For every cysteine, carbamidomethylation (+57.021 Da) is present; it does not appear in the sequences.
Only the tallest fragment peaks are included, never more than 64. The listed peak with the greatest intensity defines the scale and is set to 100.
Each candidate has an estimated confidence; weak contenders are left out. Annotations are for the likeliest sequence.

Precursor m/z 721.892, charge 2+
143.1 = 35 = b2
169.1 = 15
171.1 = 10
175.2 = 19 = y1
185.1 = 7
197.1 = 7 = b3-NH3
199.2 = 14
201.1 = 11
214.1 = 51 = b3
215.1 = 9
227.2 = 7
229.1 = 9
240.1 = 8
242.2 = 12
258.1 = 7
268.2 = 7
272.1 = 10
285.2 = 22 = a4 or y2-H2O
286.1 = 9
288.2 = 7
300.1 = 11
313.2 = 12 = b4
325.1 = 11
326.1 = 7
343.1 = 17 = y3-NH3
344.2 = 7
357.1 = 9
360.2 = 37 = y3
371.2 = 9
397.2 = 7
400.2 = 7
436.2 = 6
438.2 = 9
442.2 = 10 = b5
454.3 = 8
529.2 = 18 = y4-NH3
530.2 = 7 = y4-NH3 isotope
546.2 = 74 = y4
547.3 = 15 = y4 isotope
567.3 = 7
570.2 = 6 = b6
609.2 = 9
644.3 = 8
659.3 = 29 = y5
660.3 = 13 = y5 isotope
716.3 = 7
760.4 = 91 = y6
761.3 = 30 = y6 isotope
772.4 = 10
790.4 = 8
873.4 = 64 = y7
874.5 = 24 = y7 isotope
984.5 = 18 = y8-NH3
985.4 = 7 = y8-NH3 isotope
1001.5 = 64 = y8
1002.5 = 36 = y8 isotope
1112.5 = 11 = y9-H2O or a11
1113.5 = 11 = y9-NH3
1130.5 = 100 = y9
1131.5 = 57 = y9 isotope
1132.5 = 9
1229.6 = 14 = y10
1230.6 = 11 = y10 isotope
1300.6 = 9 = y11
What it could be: {"AAAVEQLTIWGQR": "99%"}
Modified residues: none
Chemical formula: C64H103N19O19
Bonds covered: 10 of 12
Protein's organism: Trichodesmium erythraeum

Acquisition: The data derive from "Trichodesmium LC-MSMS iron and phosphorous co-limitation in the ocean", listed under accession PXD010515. The material is from Trichodesmium erythraeum IMS101. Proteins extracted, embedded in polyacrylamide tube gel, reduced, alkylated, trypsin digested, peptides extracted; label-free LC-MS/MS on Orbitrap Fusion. Conditions of this sample: strain: IMS101. Protease used: trypsin. The mass spectrometer was Orbitrap Fusion. Low-resolution MS/MS; allow 0.5 m/z on fragment masses.